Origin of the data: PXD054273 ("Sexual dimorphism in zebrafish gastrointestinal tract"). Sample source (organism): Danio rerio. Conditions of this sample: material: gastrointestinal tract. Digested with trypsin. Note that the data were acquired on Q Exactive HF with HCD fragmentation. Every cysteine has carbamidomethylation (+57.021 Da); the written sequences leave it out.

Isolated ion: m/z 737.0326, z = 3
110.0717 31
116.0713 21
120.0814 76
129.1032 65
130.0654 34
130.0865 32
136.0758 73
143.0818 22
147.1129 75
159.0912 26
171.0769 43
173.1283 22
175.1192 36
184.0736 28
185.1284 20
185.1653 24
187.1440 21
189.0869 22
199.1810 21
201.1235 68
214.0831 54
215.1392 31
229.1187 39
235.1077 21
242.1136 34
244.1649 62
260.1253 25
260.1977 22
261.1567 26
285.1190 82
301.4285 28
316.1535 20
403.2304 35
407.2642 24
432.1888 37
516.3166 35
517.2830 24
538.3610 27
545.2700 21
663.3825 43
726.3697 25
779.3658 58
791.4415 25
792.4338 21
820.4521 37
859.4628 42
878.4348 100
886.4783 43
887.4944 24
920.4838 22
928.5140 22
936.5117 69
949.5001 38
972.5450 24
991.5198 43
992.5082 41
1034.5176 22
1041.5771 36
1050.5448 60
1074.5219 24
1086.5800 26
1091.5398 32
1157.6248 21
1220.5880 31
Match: STAISMYYELTENDLAFIK
Estimated confidence: 90%
Modifications: none
Calculated monoisotopic mass: 2208.0660 Da
Precursor mass error: +4.5 ppm
Share of listed intensity explained: 27%
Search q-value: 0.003
From protein: Elongation factor 2b (eef2b, Q6P3J5)
Residues: 72-90
Taxon: Danio rerio
Neutral mass: 2208.076 Da
Annotated peaks:
110.0717 31 ?
116.0713 21 ?
120.0814 76 imm(F)
129.1032 65 y1-18
130.0654 34 ?
130.0865 32 y1-17
136.0758 73 imm(Y)
143.0818 22 ?
147.1129 75 y1
159.0912 26 ?
171.0769 43 b2-18
173.1283 22 ?
175.1192 36 ?
184.0736 28 ?
185.1284 20 ?
185.1653 24 ?
187.1440 21 ?
189.0869 22 b2
199.1810 21 ?
201.1235 68 ?
214.0831 54 ?
215.1392 31 ?
229.1187 39 ?
235.1077 21 ?
242.1136 34 b3-18
244.1649 62 ?
260.1253 25 b3
260.1977 22 y2
261.1567 26 ?
285.1190 82 ?
301.4285 28 ?
316.1535 20 ?
403.2304 35 ?
407.2642 24 y3
432.1888 37 ?
516.3166 35 ?
517.2830 24 ?
538.3610 27 ?
545.2700 21 ?
663.3825 43 ?
726.3697 25 ?
779.3658 58 ?
791.4415 25 ?
792.4338 21 ?
820.4521 37 y7
859.4628 42 ?
878.4348 100 ?
886.4783 43 ?
887.4944 24 ?
920.4838 22 ?
928.5140 22 ?
936.5117 69 ?
949.5001 38 y8
972.5450 24 ?
991.5198 43 ?
992.5082 41 ?
1034.5176 22 ?
1041.5771 36 ?
1050.5448 60 y9
1074.5219 24 ?
1086.5800 26 ?
1091.5398 32 ?
1157.6248 21 ?
1220.5880 31 ?
Looks chimeric with: LGEHNIDVLEGNEQFINAAK [z=3] - y4 = 403.2304, y5 = 516.3166, y6 = 663.3825, b7 = 779.3658, y7 = 791.4415, b8 = 878.4348, y8 = 920.4838, b9 = 991.5198, y11 = 1220.5880